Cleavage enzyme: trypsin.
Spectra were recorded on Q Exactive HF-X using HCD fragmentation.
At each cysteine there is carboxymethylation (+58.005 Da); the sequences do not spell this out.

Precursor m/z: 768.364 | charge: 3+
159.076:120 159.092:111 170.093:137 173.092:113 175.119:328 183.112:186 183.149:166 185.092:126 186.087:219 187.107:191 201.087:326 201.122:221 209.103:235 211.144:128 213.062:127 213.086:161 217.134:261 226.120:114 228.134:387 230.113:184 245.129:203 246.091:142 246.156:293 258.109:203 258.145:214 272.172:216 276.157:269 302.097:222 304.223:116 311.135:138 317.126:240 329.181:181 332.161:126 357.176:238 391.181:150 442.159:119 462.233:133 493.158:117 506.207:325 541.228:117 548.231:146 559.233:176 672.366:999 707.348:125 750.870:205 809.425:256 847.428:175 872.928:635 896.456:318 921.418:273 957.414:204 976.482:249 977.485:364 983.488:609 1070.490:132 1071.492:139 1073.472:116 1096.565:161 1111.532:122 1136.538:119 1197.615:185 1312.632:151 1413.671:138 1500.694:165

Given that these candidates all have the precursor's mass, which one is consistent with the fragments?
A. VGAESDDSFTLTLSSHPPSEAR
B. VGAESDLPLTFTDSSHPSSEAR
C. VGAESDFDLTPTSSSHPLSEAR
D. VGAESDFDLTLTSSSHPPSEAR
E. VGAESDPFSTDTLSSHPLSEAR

E = VGAESDPFSTDTLSSHPLSEAR.

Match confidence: very strong
Matched peaks: int. AE-CO at 173.092, y1 at 175.119, int. LS-H2O at 183.112, int. PL-CO at 183.149, int. DP-CO at 185.092, int. AE at 201.087, int. LS at 201.122, int. PL at 211.144, int. DP at 213.086, int. PF-CO at 217.134, b3 at 228.134, int. PF at 245.129, y2 at 246.156, int. GAE at 258.109, a4 at 329.181, int. PFS at 332.161, b4 at 357.176, y4 at 462.233, b6-H2O at 541.228, int. PFSTD at 548.231, b6 at 559.233, y6 at 672.366, y13^2+ at 707.348, y14^2+ at 750.870, y7 at 809.425, y16^2+ at 872.928, y8 at 896.456, b18^2+ at 921.418, y9 at 983.488, y10 at 1096.565, y11 at 1197.615, y12 at 1312.632, y13 at 1413.671